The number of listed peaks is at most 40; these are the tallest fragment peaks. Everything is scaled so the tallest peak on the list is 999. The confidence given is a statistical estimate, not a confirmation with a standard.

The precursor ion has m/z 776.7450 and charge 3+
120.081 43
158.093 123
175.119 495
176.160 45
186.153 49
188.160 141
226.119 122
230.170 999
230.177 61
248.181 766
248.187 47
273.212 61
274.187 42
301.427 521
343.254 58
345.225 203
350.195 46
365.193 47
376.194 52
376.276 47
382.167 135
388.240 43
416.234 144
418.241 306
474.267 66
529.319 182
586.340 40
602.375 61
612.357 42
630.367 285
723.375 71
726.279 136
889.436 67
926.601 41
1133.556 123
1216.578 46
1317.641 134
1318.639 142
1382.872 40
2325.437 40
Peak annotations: 230.170 cleaved tag, 175.119 y(1), 630.367 b(4), 345.225 y(3), 529.319 b(3), 416.234 b(2), 1318.639 y(12) iso1, 1317.641 y(12), 158.093 y(1)-NH3, 1133.556 y(10), 889.436 y(8), 474.267 y(4), 602.375 a(4), 388.240 a(2), 120.081 imm. F, 612.357 b(4)-H2O
Possible sequences:
* [TMT6plex]-GELTPQRPSPFASQEEGLR (0.99)
Modifications: a TMT 6/10/11-plex tag on the N-terminus; Formula: C98[13C]4H163N28[15N]O33; Precursor mass error: +2.5 ppm; Share of listed intensity explained: 52%; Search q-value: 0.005; Organism: Mus musculus

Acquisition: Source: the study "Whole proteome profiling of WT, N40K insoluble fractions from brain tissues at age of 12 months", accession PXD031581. Species sampled: Mus musculus. Recorded for this sample: run type: fraction series; material: hippocampus; time: 12 months of age; extract: RIPA-insoluble fraction (8 M urea, 2% SDS); tmt mix: wild type and N40K transgenic; fraction: 36. The protease here was trypsin. Instrument: Q Exactive HF; fragmentation: HCD.